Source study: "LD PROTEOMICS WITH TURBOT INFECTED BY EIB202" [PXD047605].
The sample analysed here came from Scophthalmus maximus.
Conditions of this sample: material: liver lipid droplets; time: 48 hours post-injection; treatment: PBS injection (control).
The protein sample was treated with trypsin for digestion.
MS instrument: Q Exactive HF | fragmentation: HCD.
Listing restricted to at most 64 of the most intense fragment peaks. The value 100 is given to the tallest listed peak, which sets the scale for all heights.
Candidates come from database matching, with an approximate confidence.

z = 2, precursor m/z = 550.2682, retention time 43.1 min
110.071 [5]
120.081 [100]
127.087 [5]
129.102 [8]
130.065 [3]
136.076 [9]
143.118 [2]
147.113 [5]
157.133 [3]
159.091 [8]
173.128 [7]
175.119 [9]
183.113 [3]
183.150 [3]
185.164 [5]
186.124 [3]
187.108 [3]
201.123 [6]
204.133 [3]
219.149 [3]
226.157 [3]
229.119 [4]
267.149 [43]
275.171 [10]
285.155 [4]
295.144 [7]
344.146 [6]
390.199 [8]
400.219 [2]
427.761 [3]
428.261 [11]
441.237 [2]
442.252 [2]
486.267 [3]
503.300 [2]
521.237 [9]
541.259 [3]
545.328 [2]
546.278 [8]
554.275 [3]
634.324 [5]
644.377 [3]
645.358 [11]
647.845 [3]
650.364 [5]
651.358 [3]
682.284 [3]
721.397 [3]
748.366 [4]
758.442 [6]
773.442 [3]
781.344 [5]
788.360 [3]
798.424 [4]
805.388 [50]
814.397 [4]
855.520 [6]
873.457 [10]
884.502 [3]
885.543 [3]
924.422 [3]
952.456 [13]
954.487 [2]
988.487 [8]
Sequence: FFGNLMDAGK
Confidence in the match: very high
Mods: none; Elemental formula: C50H74N12O14S; Theoretical neutral mass: 1098.5168 Da; Mass error: +4.6 ppm; Explained intensity: 57%; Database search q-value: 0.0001
Assigned peaks:
110.071 [5] = unknown
120.081 [100] = imm(F)
127.087 [5] = unknown
129.102 [8] = y1-H2O+
130.065 [3] = unknown
136.076 [9] = unknown
143.118 [2] = unknown
147.113 [5] = y1+
157.133 [3] = unknown
159.091 [8] = unknown
173.128 [7] = unknown
175.119 [9] = unknown
183.113 [3] = unknown
183.150 [3] = unknown
185.164 [5] = unknown
186.124 [3] = y2-H2O+
187.108 [3] = y2-NH3+
201.123 [6] = unknown
204.133 [3] = y2+
219.149 [3] = unknown
226.157 [3] = unknown
229.119 [4] = unknown
267.149 [43] = a2+
275.171 [10] = y3+
285.155 [4] = internal-GNL
295.144 [7] = b2+
344.146 [6] = unknown
390.199 [8] = y4+
400.219 [2] = unknown
427.761 [3] = unknown
428.261 [11] = unknown
441.237 [2] = unknown
442.252 [2] = unknown
486.267 [3] = unknown
503.300 [2] = unknown
521.237 [9] = y5+
541.259 [3] = precursor-H2O++
545.328 [2] = unknown
546.278 [8] = unknown
554.275 [3] = unknown
634.324 [5] = y6+
644.377 [3] = unknown
645.358 [11] = unknown
647.845 [3] = unknown
650.364 [5] = unknown
651.358 [3] = unknown
682.284 [3] = unknown
721.397 [3] = unknown
748.366 [4] = y7+
758.442 [6] = unknown
773.442 [3] = unknown
781.344 [5] = unknown
788.360 [3] = y8-NH3+
798.424 [4] = unknown
805.388 [50] = y8+
814.397 [4] = unknown
855.520 [6] = unknown
873.457 [10] = unknown
884.502 [3] = unknown
885.543 [3] = unknown
924.422 [3] = unknown
952.456 [13] = y9+
954.487 [2] = unknown
988.487 [8] = unknown